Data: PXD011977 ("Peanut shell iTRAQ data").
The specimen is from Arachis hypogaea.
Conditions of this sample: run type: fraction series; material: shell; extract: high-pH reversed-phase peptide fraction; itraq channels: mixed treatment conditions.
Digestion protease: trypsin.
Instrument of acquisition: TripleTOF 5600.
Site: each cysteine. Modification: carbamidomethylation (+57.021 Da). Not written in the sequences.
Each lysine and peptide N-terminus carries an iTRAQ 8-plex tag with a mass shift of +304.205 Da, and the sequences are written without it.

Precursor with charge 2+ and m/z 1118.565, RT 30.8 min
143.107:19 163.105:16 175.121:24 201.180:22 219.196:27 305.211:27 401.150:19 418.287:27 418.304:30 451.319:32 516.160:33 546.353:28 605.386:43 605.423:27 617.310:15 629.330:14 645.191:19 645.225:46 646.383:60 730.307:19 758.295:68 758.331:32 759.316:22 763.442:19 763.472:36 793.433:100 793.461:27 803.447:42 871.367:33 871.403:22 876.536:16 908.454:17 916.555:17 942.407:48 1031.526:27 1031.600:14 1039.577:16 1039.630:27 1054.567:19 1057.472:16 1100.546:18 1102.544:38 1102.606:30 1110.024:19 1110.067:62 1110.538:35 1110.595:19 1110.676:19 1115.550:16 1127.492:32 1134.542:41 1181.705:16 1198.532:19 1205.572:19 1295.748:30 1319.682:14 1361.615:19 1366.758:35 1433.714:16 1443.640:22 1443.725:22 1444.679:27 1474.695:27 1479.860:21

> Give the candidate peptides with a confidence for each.
IQQENNAPEDFPNFIR
Est. probability: 0.99

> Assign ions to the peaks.
175.121 = y1; 305.211 = cleaved tag; 418.304 = b1; 546.353 = b2; 629.330 = y5-17; 646.383 = y5; 793.433 = y6; 803.447 = b4; 908.454 = y7; 1031.526 = b6; 1102.606 = b7; 1110.067 = prec-17(2+); 1134.542 = y9; 1205.572 = y10; 1319.682 = y11; 1433.714 = y12; 1443.725 = b10

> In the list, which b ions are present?
b1, b2, b4, b6, b7 and b10.

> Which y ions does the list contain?
y1, y5, y6, y7, y9, y10, y11 and y12.

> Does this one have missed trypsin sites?
Zero.

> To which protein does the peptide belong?
peptidylprolyl isomerase (Ahy_B02g057901, A0A445AD11), residues 88 to 103; it is shared, with other genes numbering 1.